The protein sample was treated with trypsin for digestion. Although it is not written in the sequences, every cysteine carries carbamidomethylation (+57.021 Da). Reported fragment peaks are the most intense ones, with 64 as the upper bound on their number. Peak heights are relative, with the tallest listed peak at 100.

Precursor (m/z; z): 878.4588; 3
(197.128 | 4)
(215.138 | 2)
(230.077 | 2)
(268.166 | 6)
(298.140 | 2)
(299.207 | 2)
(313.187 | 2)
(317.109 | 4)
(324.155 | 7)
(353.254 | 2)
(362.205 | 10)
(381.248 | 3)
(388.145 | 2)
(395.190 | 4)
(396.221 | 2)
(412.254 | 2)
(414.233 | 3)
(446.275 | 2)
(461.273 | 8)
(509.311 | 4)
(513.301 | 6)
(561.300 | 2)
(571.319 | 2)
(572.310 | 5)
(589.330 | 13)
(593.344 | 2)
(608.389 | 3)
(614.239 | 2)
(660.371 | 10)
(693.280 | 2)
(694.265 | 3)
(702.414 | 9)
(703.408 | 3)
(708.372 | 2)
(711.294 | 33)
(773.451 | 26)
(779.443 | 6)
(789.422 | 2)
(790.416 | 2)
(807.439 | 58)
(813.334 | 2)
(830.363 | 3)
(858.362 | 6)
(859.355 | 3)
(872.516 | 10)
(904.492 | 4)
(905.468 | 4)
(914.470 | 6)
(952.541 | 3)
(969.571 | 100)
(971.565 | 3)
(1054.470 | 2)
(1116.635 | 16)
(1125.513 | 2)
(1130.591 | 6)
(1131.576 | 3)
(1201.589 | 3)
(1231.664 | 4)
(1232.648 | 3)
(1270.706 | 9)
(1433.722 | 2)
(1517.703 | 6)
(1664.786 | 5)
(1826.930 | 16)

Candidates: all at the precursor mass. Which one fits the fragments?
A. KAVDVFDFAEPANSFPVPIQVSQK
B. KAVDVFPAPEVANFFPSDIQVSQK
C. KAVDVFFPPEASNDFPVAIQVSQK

KAVDVFFPPEASNDFPVAIQVSQK, listed as C. Matched ions (b and y): 8 for A, 9 for B and 18 for C.

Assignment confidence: secure, 99%
Fragment ions:
969.57  y9
807.44  b7
773.45  y7
1826.93  y17
1116.64  y10
589.33  y5
362.21  y3
872.52  y8
660.37  b6
702.41  y6
461.27  y4
324.16  PPE internal
779.44  a7
268.17  PVA internal
1130.59  b10
513.30  b5
1664.79  b15
572.31  y5-NH3
904.49  b8
197.13  PV internal
1231.66  y11
395.19  PPEA internal
509.31  PVAIQ internal
317.11  SND internal
414.23  b4
952.54  y9-NH3
381.25  PVAI internal
230.08  ND internal
388.15  ASND internal
789.42  b7-H2O
313.19  AIQ internal
614.24  PEASND internal
571.32  y5-H2O
790.42  b7-NH3
298.14  PEA internal
396.22  b4-H2O
299.21  b3
412.25  VAIQ internal